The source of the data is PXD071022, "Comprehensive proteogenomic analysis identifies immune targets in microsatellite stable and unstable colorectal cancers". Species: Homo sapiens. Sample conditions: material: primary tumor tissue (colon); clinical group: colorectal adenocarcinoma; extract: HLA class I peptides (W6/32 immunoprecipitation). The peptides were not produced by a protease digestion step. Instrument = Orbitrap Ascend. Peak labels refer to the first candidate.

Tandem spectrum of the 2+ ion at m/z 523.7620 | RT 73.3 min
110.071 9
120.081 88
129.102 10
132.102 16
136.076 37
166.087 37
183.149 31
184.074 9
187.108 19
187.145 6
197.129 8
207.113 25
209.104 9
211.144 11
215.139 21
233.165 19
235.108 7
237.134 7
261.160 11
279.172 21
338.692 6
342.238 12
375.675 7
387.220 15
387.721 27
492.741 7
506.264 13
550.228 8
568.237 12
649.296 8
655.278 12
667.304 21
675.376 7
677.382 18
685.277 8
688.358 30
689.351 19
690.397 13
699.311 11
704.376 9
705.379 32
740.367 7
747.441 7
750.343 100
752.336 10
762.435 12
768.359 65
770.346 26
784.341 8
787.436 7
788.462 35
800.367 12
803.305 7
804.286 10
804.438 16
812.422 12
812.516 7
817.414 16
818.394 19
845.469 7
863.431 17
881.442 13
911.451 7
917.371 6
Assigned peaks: 166.087 is y1; 279.172 is y2; 237.134 is b2; 568.237 is b5; 667.304 is b6; 768.359 is b7; 881.442 is b8; 261.160 is y2-18; 550.228 is b5-18; 649.296 is b6-18; 750.343 is b7-18; 375.675 is b7-18^2; 863.431 is b8-18; 110.071 is immonium H; 120.081 is immonium F
Peptide matches:
#1 VHEDSVTIF, probability 0.99
PTMs: none; Formula: C47H71N11O16; Mass error: +1.4 ppm; Cleavages seen: 5 of 8; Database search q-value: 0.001; Source protein: RNA-binding protein FXR2 (FXR2, P51116); Observed mass: 1045.509 Da